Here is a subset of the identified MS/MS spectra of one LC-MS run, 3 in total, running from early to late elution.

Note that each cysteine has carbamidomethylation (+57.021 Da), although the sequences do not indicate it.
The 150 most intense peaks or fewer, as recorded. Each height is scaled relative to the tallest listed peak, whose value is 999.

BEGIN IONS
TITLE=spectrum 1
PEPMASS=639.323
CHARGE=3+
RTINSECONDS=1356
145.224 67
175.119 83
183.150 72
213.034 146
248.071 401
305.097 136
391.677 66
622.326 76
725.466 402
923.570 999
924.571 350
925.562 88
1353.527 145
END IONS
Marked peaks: 175.119 -> y1 +R | 725.466 -> y6 | 923.570 -> y8 +PT | 248.071 -> b2 +SC | 924.571 -> y8+i
Sequences that fit:
1. SCSNDTEAKPTPLVLQR, very likely, 90%
Elemental formula: C79H134N24O29S | Backbone bonds with an ion: 4 of 16 | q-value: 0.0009 | Observed mass: 1914.947 Da

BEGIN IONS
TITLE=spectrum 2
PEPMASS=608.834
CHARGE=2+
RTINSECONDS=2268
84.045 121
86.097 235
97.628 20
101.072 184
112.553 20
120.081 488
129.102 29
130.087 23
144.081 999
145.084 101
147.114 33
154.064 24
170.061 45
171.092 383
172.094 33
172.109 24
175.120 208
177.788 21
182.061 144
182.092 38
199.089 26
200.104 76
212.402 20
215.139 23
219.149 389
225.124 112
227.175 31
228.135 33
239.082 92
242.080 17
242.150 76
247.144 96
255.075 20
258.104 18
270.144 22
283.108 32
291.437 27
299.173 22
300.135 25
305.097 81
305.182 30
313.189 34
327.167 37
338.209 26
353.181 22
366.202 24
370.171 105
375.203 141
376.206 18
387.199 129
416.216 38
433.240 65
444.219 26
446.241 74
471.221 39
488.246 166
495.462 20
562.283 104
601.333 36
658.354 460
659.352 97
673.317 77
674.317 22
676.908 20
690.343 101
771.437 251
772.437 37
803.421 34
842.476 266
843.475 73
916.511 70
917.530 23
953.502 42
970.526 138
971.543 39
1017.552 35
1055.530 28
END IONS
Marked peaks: 175.120 -> y1 +R | 387.199 -> y3 +PD | 488.246 -> y4 +T | 601.333 -> y5 +I | 658.354 -> y6 +G | 771.437 -> y7 +L | 842.476 -> y8 +A | 970.526 -> y9 +Q | 247.144 -> b2 +FV | 375.203 -> b3 +Q | 446.241 -> b4 +A | 370.171 -> y3-NH3 | 471.221 -> y4-NH3 | 953.502 -> y9-NH3 | 219.149 -> a2 | 172.109 -> int. QA-CO | 200.104 -> int. QA | 215.139 -> int. IT | 228.135 -> int. VQ | 242.150 -> int. ALG | 299.173 -> int. VQA | 313.189 -> int. QAL | 84.045 -> imm Q-NH3 | 86.097 -> imm L/I | 101.072 -> imm Q | 120.081 -> imm F | 376.206 -> b3+i | 659.352 -> y6+i | 772.437 -> y7+i | 843.475 -> y8+i
Sequences that fit:
1. FVQALGITPDR, very likely, 90%
Elemental formula: C55H89N15O16 | Backbone bonds with an ion: 8 of 10 | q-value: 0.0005 | Observed mass: 1215.653 Da

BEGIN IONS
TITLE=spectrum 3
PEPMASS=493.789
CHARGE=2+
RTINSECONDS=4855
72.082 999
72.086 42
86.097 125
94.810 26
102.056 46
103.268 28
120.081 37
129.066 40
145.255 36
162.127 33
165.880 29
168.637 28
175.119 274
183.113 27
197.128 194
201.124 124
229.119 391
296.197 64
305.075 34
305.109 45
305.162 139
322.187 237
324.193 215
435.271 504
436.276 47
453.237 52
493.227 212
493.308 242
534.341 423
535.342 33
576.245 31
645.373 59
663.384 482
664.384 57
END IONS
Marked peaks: 175.119 -> y1 +R | 322.187 -> y2 +F | 435.271 -> y3 +L | 534.341 -> y4 +V | 663.384 -> y5 +E | 324.193 -> b3 +[-17.0265]-QIV | 453.237 -> b4 +E | 305.162 -> y2-NH3 | 645.373 -> y5-H2O | 197.128 -> a2 | 296.197 -> a3 | 201.124 -> int. VE-CO | 229.119 -> int. VE | 72.082 -> imm V | 86.097 -> imm L/I | 102.056 -> imm E | 120.081 -> imm F | 436.276 -> y3+i | 535.342 -> y4+i | 664.384 -> y5+i
Sequences that fit:
1. [-17.0265]-QIVEVLFR, near certain, 99%
Elemental formula: C47H75N11O12 | Backbone bonds with an ion: 5 of 7 | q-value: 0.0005 | Observed mass: 985.563 Da

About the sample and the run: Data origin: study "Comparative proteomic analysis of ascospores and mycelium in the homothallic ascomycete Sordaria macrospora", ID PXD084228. Organism of origin: Sordaria macrospora. Experimental condition: genotype: wild type; medium: SWG medium. The protease here was trypsin. Fragmentation: HCD; instrument: Q Exactive HF.